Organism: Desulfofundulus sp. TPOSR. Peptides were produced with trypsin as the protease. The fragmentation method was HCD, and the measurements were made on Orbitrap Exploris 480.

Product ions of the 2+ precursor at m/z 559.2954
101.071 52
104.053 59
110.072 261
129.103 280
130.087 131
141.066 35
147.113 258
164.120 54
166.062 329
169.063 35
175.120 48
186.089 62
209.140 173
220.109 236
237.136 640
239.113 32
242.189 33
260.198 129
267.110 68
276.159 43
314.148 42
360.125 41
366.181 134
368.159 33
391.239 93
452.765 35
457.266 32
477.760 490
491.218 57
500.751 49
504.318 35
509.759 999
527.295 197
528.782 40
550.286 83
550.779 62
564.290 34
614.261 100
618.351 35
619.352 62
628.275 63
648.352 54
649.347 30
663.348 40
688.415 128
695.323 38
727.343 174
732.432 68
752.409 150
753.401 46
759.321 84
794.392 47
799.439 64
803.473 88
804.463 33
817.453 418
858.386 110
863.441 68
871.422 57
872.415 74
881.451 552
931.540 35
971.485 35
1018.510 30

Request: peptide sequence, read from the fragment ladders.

The neutral mass of the precursor (m/z 559.2954, 2+) is 1116.576 Da.

y ladder, read from the C-terminal end, beginning with water plus a proton (19.018):
y1 147.113: +128.095 = K
y2 260.198: +113.085 = L/I
y3 391.239: +131.041 = M
y4 504.318: +113.079 = L/I
y6 752.409: +248.091 = a gap that may be M(+15.99) + T (this step gives no order)
y7 881.451: +129.042 = E
y8 1018.510: +137.059 = H
MH+ exceeds the last y ion by 99.07, corresponding to V

The b ions, taken from the N-terminus, build up from a proton (1.007):
b2 237.136: +236.129 = a gap that may be H + V (this step gives no order)
b3 366.181: +129.045 = E
b5 614.261: +248.080 = a gap that may be M(+15.99) + T (this step gives no order)
b6 727.343: +113.082 = L/I
b7 858.386: +131.043 = M
What remains between the final b ion and the whole peptide (MH+, less water)? 241.19 = a gap that may be K + L/I (this step gives no order)

These steps get as far as VHE[gap 248.080]LMLK, leaving the gaps open. L is written for L/I.

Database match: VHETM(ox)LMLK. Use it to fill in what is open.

The gap of 248.080 is TM(ox), calculated 248.083.
The whole peptide comes to 1116.567 Da, against 1116.576 measured.

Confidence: near certain
Peak assignments: 104.053 = imm M, 110.072 = imm H, 129.103 = y1-H2O+, 130.087 = y1-NH3+, 147.113 = y1+, 209.140 = a2+, 237.136 = b2+, 239.113 = internal HE-CO, 242.189 = y2-H2O+, 260.198 = y2+, 267.110 = internal HE, 366.181 = b3+, 368.159 = internal HET, 391.239 = y3+, 477.760 = y8-CH4SO++, 491.218 = internal ETM(ox)L, 500.751 = y8-H2O++, 504.318 = y4+, 509.759 = y8++, 527.295 = prec-CH4SO++, 550.286 = prec-H2O++, 550.779 = prec-NH3++, 614.261 = b5+, 663.348 = b6-CH4SO+, 727.343 = b6+, 752.409 = y6+, 794.392 = b7-CH4SO+, 817.453 = y7-CH4SO+, 858.386 = b7+, 863.441 = y7-H2O+, 881.451 = y7+, 1018.510 = y8+